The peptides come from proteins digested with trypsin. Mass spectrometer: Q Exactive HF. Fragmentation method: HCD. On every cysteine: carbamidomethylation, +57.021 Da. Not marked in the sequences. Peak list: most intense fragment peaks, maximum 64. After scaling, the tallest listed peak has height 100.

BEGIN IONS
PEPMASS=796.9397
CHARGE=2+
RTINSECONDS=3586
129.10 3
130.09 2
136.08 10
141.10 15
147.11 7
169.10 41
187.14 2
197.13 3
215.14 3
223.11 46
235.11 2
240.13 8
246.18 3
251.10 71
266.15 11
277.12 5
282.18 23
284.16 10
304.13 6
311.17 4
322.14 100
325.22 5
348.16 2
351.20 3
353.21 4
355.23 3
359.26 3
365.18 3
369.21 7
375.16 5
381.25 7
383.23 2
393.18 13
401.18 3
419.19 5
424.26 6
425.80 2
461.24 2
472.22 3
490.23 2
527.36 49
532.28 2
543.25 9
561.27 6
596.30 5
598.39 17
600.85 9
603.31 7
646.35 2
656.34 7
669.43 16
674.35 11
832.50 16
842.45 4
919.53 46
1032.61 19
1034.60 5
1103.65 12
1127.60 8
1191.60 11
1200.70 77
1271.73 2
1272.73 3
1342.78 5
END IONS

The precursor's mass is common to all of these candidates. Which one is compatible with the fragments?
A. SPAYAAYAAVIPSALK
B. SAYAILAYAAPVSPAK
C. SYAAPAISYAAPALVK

Select C (SYAAPAISYAAPALVK). The matched b and y ions number 6 for A, 6 for B and 20 for C.

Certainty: almost certain
Fragment assignments: 129.10 y1-18; 130.09 y1-17; 136.08 Y immonium; 141.10 internal AP-28; 147.11 y1; 169.10 internal AP; 223.11 a2; 235.11 internal YA; 240.13 internal AAP; 246.18 y2; 251.10 b2; 282.18 internal PAI; 304.13 b3-18; 311.17 internal AAPA; 322.14 b3; 359.26 y3; 365.18 a4; 369.21 internal PAIS; 375.16 b4-18; 381.25 internal PALV; 393.18 b4; 472.22 b5-18; 490.23 b5; 527.36 y5; 532.28 internal PAISY; 543.25 b6-18; 561.27 b6; 598.39 y6; 600.85 y12^2; 603.31 internal PAISYA; 646.35 a7; 656.34 b7-18; 669.43 y7; 674.35 b7; 832.50 y8; 919.53 y9; 1032.61 y10; 1103.65 y11; 1200.70 y12; 1271.73 y13; 1272.73 y13 13C; 1342.78 y14